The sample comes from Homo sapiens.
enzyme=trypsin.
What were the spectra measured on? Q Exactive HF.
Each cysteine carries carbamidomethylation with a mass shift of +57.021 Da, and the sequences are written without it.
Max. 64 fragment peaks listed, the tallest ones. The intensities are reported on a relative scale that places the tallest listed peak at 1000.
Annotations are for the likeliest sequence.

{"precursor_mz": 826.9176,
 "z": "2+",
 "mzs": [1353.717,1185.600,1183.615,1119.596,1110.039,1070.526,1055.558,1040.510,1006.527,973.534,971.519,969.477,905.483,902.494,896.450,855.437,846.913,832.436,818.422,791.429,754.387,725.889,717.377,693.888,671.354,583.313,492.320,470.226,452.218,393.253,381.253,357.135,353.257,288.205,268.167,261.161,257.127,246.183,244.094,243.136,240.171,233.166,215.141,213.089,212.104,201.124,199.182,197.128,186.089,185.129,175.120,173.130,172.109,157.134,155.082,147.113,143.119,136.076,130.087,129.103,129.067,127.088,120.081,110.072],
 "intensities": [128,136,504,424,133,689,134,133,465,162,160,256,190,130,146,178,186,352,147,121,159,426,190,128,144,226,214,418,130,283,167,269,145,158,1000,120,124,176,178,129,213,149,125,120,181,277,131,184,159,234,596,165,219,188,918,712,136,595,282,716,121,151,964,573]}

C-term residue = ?
K (lysine).

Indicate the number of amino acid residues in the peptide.
The peptide has 15 residues.

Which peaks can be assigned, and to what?
* 147.113 = y(1)
* 246.183 = y(2)
* 393.253 = y(3)
* 492.320 = y(4)
* 754.387 = y(6)
* 855.437 = y(7)
* 969.477 = y(8)
* 1070.526 = y(9)
* 1183.615 = y(10)
* 1353.717 = y(12)
* 725.889 = y(13)++
* 470.226 = b(5)
* 583.313 = b(6)
* 129.103 = y(1)-H2O
* 130.087 = y(1)-NH3
* 905.483 = y(8)-CH4SO
* 1006.527 = y(9)-CH4SO
* 693.888 = y(13)-CH4SO++
* 717.377 = y(13)-NH3++
* 452.218 = b(5)-H2O
* 268.167 = int(PGL)
* 381.253 = int(PGLL)
* 120.081 = Imm-F

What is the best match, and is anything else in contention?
{"SDPGLLTNTM(+15.99)DVFVK": 0.99}

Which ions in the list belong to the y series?
y1, y2, y3, y4, y6, y7, y8, y9, y10, y12 and y13.